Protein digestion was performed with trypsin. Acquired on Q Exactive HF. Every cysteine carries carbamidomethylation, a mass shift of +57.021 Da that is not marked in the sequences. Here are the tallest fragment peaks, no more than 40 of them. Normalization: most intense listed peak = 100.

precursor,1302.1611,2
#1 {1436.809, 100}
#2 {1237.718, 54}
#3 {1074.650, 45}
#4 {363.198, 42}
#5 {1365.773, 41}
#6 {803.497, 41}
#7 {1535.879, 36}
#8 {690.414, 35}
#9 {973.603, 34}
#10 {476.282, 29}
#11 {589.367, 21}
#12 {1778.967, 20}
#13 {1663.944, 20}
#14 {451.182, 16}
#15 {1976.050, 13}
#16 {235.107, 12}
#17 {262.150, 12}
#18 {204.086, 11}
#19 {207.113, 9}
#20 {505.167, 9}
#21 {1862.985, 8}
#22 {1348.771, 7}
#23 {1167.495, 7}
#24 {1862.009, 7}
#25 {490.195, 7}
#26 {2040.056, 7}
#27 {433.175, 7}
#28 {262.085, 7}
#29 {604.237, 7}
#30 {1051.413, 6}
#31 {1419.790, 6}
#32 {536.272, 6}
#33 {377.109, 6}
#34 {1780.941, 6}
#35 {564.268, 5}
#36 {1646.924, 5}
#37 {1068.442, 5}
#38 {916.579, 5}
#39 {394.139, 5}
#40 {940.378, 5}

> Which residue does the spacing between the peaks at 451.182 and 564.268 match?
Here the gap is 113.086, a match for leucine or isoleucine (L/I) with its residue mass of 113.084.

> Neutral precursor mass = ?
Multiplying (m/z − 1.00728) by 2 gives a neutral mass of 2602.308 Da.

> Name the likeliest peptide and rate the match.
AYTDINM(+15.99)DQVAQYTGILTLITSR
P(correct): 0.99

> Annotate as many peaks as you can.
207.113 → a2
235.107 → b2
262.085 → int NM(+15.99)
262.150 → y2
363.198 → y3
377.109 → int NM(+15.99)D
433.175 → b4-18
451.182 → b4
476.282 → y4
490.195 → int DINM(+15.99)
505.167 → int NM(+15.99)DQ
536.272 → a5
564.268 → b5
589.367 → y5
690.414 → y6
803.497 → y7
916.579 → y8
940.378 → b8
973.603 → y9
1074.650 → y10
1167.495 → b10
1237.718 → y11
1365.773 → y12
1419.790 → y13-17
1436.809 → y13
1535.879 → y14
1663.944 → y15
1778.967 → y16
1862.009 → y17-64
1976.050 → y18-64
2040.056 → y18

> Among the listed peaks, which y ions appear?
y2, y3, y4, y5, y6, y7, y8, y9, y10, y11, y12, y13, y14, y15, y16 and y18.

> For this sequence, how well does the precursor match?
Compared with the calculated m/z (1302.1547), the error amounts to +4.9 ppm.

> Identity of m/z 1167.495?
m/z 1167.495 is identified as b10, representing the first 10 residues (AYTDINMDQV), charge 1+.